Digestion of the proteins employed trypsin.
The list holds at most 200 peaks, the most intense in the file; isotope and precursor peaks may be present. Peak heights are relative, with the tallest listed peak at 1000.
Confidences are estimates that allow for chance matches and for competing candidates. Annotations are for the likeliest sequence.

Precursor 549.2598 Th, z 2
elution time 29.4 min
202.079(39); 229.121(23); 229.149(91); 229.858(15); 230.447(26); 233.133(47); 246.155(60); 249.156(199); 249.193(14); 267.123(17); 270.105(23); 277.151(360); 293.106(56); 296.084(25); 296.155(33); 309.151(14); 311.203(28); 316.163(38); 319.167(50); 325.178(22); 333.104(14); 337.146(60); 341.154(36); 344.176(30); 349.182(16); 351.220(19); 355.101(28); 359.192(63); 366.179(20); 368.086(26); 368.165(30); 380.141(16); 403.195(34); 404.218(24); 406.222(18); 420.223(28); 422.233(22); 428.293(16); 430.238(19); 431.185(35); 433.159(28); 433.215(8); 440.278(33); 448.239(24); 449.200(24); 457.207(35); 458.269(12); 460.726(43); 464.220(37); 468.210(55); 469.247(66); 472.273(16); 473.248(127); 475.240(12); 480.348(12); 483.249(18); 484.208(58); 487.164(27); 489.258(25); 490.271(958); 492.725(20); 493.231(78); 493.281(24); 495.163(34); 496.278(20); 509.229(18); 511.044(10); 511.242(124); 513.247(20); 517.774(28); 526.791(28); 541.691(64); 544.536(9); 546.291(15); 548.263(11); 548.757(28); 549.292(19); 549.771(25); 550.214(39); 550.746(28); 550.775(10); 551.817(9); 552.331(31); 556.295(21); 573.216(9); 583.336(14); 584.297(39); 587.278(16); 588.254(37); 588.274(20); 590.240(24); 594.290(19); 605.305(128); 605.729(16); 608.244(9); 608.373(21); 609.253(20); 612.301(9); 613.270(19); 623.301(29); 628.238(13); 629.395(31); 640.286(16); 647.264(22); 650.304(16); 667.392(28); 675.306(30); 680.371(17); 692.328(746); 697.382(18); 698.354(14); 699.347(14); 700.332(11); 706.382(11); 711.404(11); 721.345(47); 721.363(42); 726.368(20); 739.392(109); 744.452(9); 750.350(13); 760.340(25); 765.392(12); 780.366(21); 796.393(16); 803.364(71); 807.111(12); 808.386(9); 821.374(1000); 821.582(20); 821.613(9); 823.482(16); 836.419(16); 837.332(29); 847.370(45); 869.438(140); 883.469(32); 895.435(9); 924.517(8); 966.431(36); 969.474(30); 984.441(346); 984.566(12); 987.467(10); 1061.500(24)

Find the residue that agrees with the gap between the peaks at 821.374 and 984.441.
Delta = 163.067; match: tyrosine (Y) (residue mass 163.063).

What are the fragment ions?
246.155 = y2 | 490.271 = y4 | 605.305 = y5 | 692.328 = y6 | 821.374 = y7 | 984.441 = y8 | 492.725 = y8²⁺ | 277.151 = b2 | 493.231 = b4 | 608.244 = b5 | 473.248 = y4-NH3 | 588.274 = y5-NH3 | 675.306 = y6-NH3 | 803.364 = y7-H2O | 966.431 = y8-H2O | 484.208 = y8-NH3²⁺ | 590.240 = b5-H2O | 249.156 = a2 | 316.163 = internal-PFA | 380.141 = internal-YES

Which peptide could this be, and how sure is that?
IYESDPFAR, 99%

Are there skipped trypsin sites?
The peptide contains none.

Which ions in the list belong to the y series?
y2, y4, y5, y6, y7 and y8.

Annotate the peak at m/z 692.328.
m/z 692.328 = y6; the last 6 residues (SDPFAR), charge 1+.

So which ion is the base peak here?
m/z 821.374 is due to y7, that is, the last 7 residues (ESDPFAR), charge 1+.